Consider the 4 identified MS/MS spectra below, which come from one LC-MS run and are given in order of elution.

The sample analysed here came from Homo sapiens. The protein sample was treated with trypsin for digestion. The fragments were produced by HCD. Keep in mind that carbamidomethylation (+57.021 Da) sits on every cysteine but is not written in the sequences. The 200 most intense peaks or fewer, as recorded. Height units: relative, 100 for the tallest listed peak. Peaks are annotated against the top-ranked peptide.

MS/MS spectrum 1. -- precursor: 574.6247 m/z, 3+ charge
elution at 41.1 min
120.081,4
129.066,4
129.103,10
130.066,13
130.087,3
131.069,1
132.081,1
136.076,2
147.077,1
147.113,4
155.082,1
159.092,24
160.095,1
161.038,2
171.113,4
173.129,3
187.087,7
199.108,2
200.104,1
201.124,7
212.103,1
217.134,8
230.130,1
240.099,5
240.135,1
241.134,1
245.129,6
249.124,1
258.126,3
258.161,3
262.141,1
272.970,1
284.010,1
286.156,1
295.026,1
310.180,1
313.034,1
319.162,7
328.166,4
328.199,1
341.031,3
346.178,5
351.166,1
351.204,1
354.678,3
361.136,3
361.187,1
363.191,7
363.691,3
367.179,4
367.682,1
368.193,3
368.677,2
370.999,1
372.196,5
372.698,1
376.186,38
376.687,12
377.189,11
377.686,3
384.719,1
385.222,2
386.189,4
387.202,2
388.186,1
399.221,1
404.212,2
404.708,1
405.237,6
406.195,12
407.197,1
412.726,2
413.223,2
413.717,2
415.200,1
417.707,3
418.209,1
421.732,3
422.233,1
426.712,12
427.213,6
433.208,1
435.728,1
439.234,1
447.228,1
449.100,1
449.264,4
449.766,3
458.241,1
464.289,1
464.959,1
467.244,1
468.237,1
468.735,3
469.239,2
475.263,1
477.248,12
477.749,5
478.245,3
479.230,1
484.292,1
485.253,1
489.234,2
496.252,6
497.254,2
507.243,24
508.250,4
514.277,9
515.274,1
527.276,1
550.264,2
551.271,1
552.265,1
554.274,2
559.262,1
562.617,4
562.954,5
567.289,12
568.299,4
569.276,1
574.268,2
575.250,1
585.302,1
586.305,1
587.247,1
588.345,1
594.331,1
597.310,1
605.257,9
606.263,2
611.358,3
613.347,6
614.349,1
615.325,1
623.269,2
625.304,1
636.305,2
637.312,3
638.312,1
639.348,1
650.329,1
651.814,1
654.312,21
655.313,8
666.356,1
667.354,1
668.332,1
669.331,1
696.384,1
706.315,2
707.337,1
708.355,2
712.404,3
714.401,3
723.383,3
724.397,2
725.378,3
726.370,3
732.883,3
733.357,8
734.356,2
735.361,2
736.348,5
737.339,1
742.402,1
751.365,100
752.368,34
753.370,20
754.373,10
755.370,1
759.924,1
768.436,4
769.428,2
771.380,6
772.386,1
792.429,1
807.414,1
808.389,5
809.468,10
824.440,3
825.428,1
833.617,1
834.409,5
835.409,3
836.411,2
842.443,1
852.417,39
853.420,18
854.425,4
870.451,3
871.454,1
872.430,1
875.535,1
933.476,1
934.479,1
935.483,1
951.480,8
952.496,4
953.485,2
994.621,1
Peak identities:
ion	m/z
Imm-F	120.081
y1-18	129.103
y1-17	130.087
y1	147.113
Imm-W	159.092
Imm-W M+1	160.095
internal TP-28	171.113
internal VT-28	173.129
internal TP	199.108
internal QA	200.104
internal VT	201.124
internal PF-28	217.134
internal AW-28	230.130
b2-18	240.099
internal PF	245.129
b4-17^2+	249.124
internal AW	258.126
internal WV-28	258.161
y2	262.141
internal WV	286.156
y3	319.162
internal TPF-18	328.166
internal KQA	328.199
internal TPF	346.178
internal TSGD	361.136
y7-18^2+	367.179
y7-18^2+ M+1	367.682
b3-18	368.193
y7^2+	376.186
y7^2+ M+1	376.687
y7^2+ M+2	377.189
internal QKQ	385.222
internal WVT	387.202
y4-18	388.186
y4	406.195
y4 M+1	407.197
y8-18^2+	417.707
y8-18^2+ M+1	418.209
y8^2+	426.712
y8^2+ M+1	427.213
internal PFTS	433.208
b7^2+	435.728
internal TPFT	447.228
internal AWVT	458.241
y9-18^2+	467.244
b8-18^2+	477.248
b8-18^2+ M+1	477.749
internal QAWV	485.253
y5-18	489.234
b4-18	496.252
b4-18 M+1	497.254
y5	507.243
y5 M+1	508.250
internal KQAW	514.277
b5-18	567.289
b5	585.302
internal PFTSGD	605.257
internal PFTSGD M+1	606.263
y6-18	636.305
b11-17^2+	650.329
y6	654.312
y6 M+1	655.313
y13^2+	732.883
y7-18	733.357
y7-18 M+1	734.356
y7-18 M+2	735.361
y7	751.365
y7 M+1	752.368
y7 M+2	753.370
y7 M+3	754.373
b6	771.380
b6 M+1	772.386
y8-18	834.409
y8-18 M+1	835.409
y8-18 M+2	836.411
y8	852.417
y8 M+1	853.420
y8 M+2	854.425
b7	870.451
b7 M+1	871.454
y9-18	933.476
y9-18 M+1	934.479
y9	951.480
b8-18	953.485
Best match: EQKQAWVTPFTSGDK (prob. 0.99)
Bonds covered: 11 of 14

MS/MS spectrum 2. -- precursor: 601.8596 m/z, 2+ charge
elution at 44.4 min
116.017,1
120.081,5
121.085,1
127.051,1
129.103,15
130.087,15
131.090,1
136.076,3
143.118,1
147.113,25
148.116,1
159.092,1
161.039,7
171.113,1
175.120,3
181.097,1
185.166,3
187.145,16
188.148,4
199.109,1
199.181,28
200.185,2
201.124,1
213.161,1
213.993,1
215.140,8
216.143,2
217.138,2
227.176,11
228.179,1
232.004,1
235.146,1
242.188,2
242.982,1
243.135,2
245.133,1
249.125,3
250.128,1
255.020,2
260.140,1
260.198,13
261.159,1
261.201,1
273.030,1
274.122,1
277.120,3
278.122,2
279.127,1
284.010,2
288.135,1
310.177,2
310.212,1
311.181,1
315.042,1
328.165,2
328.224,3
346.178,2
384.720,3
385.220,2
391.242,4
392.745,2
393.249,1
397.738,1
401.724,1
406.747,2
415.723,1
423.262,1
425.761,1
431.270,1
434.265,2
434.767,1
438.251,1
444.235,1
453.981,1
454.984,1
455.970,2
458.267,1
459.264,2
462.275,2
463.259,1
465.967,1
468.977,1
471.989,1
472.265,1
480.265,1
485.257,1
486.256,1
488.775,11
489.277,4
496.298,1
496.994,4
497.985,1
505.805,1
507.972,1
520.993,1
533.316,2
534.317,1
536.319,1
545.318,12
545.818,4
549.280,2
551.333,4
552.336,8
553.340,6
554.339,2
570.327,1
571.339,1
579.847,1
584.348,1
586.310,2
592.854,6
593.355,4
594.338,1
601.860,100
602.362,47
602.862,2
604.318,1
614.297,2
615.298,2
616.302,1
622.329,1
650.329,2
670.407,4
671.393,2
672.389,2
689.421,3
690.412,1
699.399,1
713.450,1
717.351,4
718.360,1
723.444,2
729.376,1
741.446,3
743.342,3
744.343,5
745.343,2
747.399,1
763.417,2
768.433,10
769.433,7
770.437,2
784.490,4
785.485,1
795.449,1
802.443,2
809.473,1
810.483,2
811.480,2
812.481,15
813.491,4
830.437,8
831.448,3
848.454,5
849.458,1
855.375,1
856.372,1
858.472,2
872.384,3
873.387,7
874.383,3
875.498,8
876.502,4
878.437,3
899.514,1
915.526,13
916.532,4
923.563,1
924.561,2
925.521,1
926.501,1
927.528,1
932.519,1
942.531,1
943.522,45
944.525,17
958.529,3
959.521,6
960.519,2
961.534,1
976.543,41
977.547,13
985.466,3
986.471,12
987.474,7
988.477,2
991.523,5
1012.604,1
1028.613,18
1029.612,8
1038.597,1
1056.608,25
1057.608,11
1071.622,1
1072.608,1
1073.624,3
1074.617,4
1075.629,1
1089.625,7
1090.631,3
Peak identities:
ion	m/z
y1-18	129.103
y1-17	130.087
y1-17 M+1	131.090
y1	147.113
y1 M+1	148.116
Imm-W	159.092
internal LT-28	187.145
internal LT-28 M+1	188.148
a2	199.181
a2 M+1	200.185
internal LT	215.140
internal LT M+1	216.143
internal ML-28	217.138
b2	227.176
b2 M+1	228.179
y2-18	242.188
internal ML	245.133
internal TW-28	260.140
y2	260.198
y2 M+1	261.201
internal AAM	274.122
internal TW	288.135
b3-18	310.212
b3	328.224
y3	391.242
b7-18^2+	397.738
b7^2+	406.747
y7^2+	438.251
internal TWR	444.235
y4	462.275
b8-18^2+	463.259
b8^2+	472.265
y8-17^2+	480.265
y8^2+	488.775
y8^2+ M+1	489.277
b4-18	496.298
y5	533.316
y5 M+1	534.317
y9^2+	545.318
y9^2+ M+1	545.818
p-18^2+	592.854
p-18^2+ M+1	593.355
p^2+	601.860
p^2+ M+1	602.362
p^2+ M+2	602.862
b5	670.407
y6	689.421
a6	713.450
b6	741.446
a7	784.490
b7-17	795.449
b7	812.481
b7 M+1	813.491
y7-17	858.472
y7	875.498
y7 M+1	876.502
a8	915.526
a8 M+1	916.532
b8-17	926.501
b8	943.522
b8 M+1	944.525
y8-18	958.529
y8-17	959.521
y8-17 M+1	960.519
y8	976.543
y8 M+1	977.547
a9	1028.613
a9 M+1	1029.612
b9-18	1038.597
b9	1056.608
b9 M+1	1057.608
y9-18	1071.622
y9-17	1072.608
y9	1089.625
y9 M+1	1090.631
Best match: LLTWRAAMLK (prob. 0.99)
Bonds covered: 9 of 9
Probably mixed in: VILDLTPNYR [z=2] - y1 175.120, b2 213.161, y4 549.280, y5 650.329, y6 763.417, y7 878.437, y8 991.523

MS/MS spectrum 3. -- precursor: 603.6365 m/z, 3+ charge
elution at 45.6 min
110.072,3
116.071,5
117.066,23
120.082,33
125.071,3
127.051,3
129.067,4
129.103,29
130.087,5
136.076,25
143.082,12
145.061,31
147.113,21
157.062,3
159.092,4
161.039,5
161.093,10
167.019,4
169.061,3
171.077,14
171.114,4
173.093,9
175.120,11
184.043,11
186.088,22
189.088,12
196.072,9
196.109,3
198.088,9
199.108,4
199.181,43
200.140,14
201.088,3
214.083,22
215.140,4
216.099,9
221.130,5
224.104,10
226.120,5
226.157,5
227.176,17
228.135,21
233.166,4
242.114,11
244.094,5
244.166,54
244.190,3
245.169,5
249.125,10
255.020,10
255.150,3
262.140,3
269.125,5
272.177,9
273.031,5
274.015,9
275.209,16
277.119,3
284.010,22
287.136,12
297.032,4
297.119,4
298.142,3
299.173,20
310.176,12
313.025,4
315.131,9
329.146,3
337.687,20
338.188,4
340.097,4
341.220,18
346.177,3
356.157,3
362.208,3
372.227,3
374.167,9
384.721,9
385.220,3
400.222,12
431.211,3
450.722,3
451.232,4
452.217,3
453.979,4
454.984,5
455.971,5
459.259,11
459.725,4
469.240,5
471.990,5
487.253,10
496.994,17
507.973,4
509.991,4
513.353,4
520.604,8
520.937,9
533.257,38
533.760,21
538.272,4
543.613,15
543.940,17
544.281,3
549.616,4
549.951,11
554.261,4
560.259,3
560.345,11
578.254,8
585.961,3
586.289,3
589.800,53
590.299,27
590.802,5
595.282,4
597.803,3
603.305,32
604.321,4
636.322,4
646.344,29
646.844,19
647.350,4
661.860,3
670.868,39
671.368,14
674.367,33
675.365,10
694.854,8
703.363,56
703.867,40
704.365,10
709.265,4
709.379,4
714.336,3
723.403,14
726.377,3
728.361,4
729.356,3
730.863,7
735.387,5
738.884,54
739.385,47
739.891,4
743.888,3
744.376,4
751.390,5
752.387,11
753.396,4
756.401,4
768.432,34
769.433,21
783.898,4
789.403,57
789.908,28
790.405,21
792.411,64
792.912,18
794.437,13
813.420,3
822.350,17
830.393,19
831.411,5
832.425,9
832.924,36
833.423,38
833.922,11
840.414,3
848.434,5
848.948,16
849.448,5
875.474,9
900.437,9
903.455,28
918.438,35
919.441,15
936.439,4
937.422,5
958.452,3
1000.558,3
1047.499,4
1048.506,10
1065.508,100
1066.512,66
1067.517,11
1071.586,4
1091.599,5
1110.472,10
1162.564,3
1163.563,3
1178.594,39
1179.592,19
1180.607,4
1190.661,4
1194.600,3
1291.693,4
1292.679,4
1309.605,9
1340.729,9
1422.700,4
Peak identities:
ion	m/z
a2	117.066
Imm-F	120.082
b2-18	127.051
y1-18	129.103
y1-17	130.087
b2	145.061
y1	147.113
internal ST-28	161.093
internal ST-18	171.077
internal TA	173.093
internal AN	186.088
internal ST	189.088
internal LI-28	199.181
internal NL-28	200.140
b3-18	214.083
y2-18	226.157
internal LI	227.176
internal NL	228.135
y2	244.166
y2 M+1	245.169
internal FE-28	249.125
internal TAN-18	269.125
internal FE	277.119
internal TAN	287.136
internal ANL	299.173
b4-18	315.131
y5^2+	337.687
y5^2+ M+1	338.188
internal NLI	341.220
internal STAN	374.167
internal TANL	400.222
internal CR[+0.9840]I	431.211
y7-18^2+	450.722
y7^2+	459.725
y8^2+	533.257
y8^2+ M+1	533.760
y9^2+	589.800
y9^2+ M+1	590.299
y9^2+ M+2	590.802
y10^2+	646.344
y10^2+ M+1	646.844
y10^2+ M+2	647.350
y5	674.367
y5 M+1	675.365
y11-17^2+	694.854
y11^2+	703.363
y11^2+ M+1	703.867
y11^2+ M+2	704.365
b8-18	726.377
y12^2+	738.884
y12^2+ M+1	739.385
y12^2+ M+2	739.891
y6	789.403
y6 M+1	790.405
y14^2+	832.924
y14^2+ M+1	833.423
y14^2+ M+2	833.922
y7	918.438
y7 M+1	919.441
y8-18	1047.499
y8	1065.508
y8 M+1	1066.512
y8 M+2	1067.517
y9	1178.594
y9 M+1	1179.592
Best match: GSSTANLIFEDCR[+0.9840]IPK (prob. 0.99)
Bonds covered: 11 of 15

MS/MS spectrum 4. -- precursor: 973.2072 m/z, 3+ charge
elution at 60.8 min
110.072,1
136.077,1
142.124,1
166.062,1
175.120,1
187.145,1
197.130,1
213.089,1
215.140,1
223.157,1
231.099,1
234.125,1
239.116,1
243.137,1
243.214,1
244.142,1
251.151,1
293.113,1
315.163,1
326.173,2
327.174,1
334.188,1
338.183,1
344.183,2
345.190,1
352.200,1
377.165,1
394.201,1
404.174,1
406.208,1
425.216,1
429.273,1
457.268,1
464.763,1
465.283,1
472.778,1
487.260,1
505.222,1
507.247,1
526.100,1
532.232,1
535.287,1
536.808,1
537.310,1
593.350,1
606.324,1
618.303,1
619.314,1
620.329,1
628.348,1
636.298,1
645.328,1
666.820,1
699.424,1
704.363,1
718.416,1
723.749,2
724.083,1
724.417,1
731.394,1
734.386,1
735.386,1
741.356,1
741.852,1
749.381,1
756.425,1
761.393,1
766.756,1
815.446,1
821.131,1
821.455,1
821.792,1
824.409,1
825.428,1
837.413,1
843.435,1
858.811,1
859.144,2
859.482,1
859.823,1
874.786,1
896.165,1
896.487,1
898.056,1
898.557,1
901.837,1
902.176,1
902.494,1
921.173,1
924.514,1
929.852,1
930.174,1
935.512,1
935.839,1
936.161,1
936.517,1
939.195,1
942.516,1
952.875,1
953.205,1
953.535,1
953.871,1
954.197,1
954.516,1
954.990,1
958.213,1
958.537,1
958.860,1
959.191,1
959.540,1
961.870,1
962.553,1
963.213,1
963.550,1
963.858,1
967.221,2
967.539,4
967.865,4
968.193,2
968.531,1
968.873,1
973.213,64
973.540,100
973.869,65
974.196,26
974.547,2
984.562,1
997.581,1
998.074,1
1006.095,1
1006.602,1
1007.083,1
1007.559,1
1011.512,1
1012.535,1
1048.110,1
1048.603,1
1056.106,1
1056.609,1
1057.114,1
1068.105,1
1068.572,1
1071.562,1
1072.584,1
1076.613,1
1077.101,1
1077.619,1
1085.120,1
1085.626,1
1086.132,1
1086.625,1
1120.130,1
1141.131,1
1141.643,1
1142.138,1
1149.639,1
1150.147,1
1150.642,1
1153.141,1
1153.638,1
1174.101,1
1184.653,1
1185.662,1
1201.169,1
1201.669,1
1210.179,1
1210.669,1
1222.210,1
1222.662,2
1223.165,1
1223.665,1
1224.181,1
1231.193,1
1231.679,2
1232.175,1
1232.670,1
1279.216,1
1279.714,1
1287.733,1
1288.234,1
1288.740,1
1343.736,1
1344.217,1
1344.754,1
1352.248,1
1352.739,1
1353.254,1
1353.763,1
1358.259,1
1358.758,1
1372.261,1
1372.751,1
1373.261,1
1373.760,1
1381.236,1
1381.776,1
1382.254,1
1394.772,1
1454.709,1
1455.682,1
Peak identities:
ion	m/z
Imm-H	110.072
Imm-Y	136.077
y1	175.120
a2	187.145
b2-18	197.130
internal TE-18	213.089
b2	215.140
internal HL-28	223.157
internal TE	231.099
internal EI	243.137
internal RS	244.142
internal HL	251.151
internal YE	293.113
b3-18	326.173
b3-18 M+1	327.174
y2	338.183
b3	344.183
b3 M+1	345.190
y3	425.216
a4	429.273
b4	457.268
y7^2+	472.778
internal TEIY	507.247
y9^2+	536.808
y9^2+ M+1	537.310
y10^2+	593.350
b5	620.329
y12^2+	699.424
b6	749.381
y22^3+	858.811
y22^3+ M+1	859.144
y22^3+ M+2	859.482
y22^3+ M+3	859.823
y15^2+	898.056
y15^2+ M+1	898.557
y24^3+	935.512
y24^3+ M+1	935.839
y16^2+	962.553
p-18^3+	967.221
p-17^3+	967.539
y17-17^2+	997.581
y17^2+	1006.095
y17^2+ M+1	1006.602
y18-17^2+	1048.110
y18-17^2+ M+1	1048.603
y9	1072.584
y19-17^2+	1076.613
y19^2+	1085.120
y19^2+ M+1	1085.626
y19^2+ M+2	1086.132
y19^2+ M+3	1086.625
y20-17^2+	1141.131
y20-17^2+ M+1	1141.643
y20-17^2+ M+2	1142.138
y20^2+	1149.639
y20^2+ M+1	1150.147
y20^2+ M+2	1150.642
y10	1185.662
y21-17^2+	1222.662
y21-17^2+ M+1	1223.165
y21-17^2+ M+2	1223.665
y21^2+	1231.193
y22-17^2+	1279.216
y22-17^2+ M+1	1279.714
y22^2+	1287.733
y22^2+ M+1	1288.234
y22^2+ M+2	1288.740
y23-17^2+	1343.736
y23^2+	1352.248
y23^2+ M+1	1352.739
b24^2+	1372.261
b24^2+ M+1	1372.751
b24^2+ M+2	1373.261
b24^2+ M+3	1373.760
Best match: ITEIYEGTSEIQRLVIAGHLLRSYR (prob. 0.99)
Bonds covered: 16 of 24